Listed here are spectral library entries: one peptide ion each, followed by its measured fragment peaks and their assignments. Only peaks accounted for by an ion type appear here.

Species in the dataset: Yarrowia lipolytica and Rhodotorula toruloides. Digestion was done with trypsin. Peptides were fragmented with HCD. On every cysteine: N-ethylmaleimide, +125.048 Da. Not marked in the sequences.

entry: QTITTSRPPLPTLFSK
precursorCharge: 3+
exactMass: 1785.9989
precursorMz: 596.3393
masses: [120.080, 129.101, 147.111, 187.143, 202.117, 212.101, 215.138, 230.112, 234.144, 346.701, 381.213, 427.218, 590.336, 590.671, 621.863, 638.859, 672.387, 692.396, 695.397, 714.409, 722.911, 768.932, 779.455, 999.579]
heights: [33, 33, 23, 21, 20, 56, 20, 44, 48, 31, 27, 39, 182, 999, 70, 23, 91, 77, 30, 24, 187, 23, 72, 28]
annotation: ["imm(F)", "y1-H2O", "y1", "TI-CO internal", "a2", "b2-H2O", "TI internal", "b2", "y2", "y6++", "y3", "b4-NH3", "precursor-H2O+++", "precursor-NH3+++", "y11++", "b12-NH3++", "y12++", "y6", "b13-NH3++", "y13-NH3++", "y13++", "b14-NH3++", "y14++", "y9"]
How sure: high, 99%